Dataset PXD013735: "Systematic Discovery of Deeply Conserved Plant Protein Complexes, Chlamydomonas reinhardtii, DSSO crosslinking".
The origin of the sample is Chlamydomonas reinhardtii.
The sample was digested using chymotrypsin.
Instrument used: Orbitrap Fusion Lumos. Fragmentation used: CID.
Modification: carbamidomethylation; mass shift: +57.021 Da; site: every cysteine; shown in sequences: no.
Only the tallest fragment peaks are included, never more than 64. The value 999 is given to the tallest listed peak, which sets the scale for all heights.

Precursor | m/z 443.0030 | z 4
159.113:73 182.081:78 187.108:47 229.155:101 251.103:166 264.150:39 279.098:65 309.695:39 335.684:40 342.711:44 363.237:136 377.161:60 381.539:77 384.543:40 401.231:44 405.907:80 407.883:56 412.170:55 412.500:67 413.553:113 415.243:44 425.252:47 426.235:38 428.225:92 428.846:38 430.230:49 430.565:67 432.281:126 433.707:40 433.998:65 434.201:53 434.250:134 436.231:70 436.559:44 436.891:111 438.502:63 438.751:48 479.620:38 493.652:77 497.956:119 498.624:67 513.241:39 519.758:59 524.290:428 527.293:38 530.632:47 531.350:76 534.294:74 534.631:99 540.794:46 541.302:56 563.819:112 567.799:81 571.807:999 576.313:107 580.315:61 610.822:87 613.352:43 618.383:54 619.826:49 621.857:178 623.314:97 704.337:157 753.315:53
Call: RGDVVPKDVNASVATIK
Reliability: 90%
Mods: none
Elemental formula: C76H133N23O25
Observed mass: 1767.983 Da
Termini: one end was not made by the enzyme
Stretches of unproven order: R1-V4, P6-N10, A14-K17
Peak annotations:
159.113 73 ?
182.081 78 ?
187.108 47 ?
229.155 101 ?
251.103 166 ?
264.150 39 b5++
279.098 65 ?
309.695 39 y6++
335.684 40 ?
342.711 44 ?
363.237 136 ?
377.161 60 ?
381.539 77 ?
384.543 40 b11+++
401.231 44 ?
405.907 80 ?
407.883 56 ?
412.170 55 ?
412.500 67 ?
413.553 113 b12+++
415.243 44 ?
425.252 47 ?
426.235 38 ?
428.225 92 b4
428.846 38 ?
430.230 49 ?
430.565 67 ?
432.281 126 y4
433.707 40 ?
433.998 65 ?
434.201 53 ?
434.250 134 ?
436.231 70 ?
436.559 44 ?
436.891 111 ?
438.502 63 p-H2O++++
438.751 48 p-NH3++++
479.620 38 ?
493.652 77 ?
497.956 119 ?
498.624 67 ?
513.241 39 ?
519.758 59 ?
524.290 428 ?
527.293 38 b5
530.632 47 ?
531.350 76 y5
534.294 74 ?
534.631 99 ?
540.794 46 b10++
541.302 56 ?
563.819 112 ?
567.799 81 b11-NH3++
571.807 999 ?
576.313 107 b11++
580.315 61 ?
610.822 87 b12-H2O++
613.352 43 ?
618.383 54 y6
619.826 49 b12++
621.857 178 y12++
623.314 97 ?
704.337 157 ?
753.315 53 ?